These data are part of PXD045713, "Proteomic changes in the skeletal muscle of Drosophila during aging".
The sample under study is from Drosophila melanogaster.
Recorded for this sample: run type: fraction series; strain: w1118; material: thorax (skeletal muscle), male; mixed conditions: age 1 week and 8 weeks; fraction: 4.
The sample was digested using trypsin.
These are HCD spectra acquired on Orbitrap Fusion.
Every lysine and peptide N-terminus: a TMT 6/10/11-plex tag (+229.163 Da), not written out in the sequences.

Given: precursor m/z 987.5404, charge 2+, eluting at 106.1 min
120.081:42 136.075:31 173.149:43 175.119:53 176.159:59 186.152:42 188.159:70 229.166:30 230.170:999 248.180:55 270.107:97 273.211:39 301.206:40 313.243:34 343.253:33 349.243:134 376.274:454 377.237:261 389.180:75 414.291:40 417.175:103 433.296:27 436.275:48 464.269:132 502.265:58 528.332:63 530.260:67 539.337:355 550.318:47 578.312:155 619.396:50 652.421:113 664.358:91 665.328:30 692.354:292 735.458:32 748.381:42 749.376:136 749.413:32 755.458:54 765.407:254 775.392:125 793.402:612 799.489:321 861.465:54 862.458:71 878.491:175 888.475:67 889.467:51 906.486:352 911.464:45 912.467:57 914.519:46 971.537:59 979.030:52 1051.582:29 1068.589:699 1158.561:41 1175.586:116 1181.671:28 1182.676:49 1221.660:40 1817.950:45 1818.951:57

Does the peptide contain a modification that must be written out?
None to report.

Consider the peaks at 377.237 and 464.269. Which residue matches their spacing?
Gap: 87.032 | Match: serine (S) | Residue mass: 87.032

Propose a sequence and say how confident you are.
{"FSNNTIPGDFLYK": "99%"}

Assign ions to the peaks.
Imm-F 120.081; Imm-Y 136.075; cleaved tag 230.170; internal PGD 270.107; a1 349.243; y1 376.274; b1 377.237; internal SNNT 417.175; a2 436.275; b2 464.269; internal PGDFL 530.260; y2 539.337; a3 550.318; b3 578.312; y3 652.421; a4 664.358; b4 692.354; a5 765.407; b5-H2O 775.392; b5 793.402; y4 799.489; a6 878.491; b6-H2O 888.475; b6-NH3 889.467; b6 906.486; y5 914.519; y6 971.537; precursor-NH3^2+ 979.030; y7 1068.589; b9-NH3 1158.561; b9 1175.586; y8 1181.671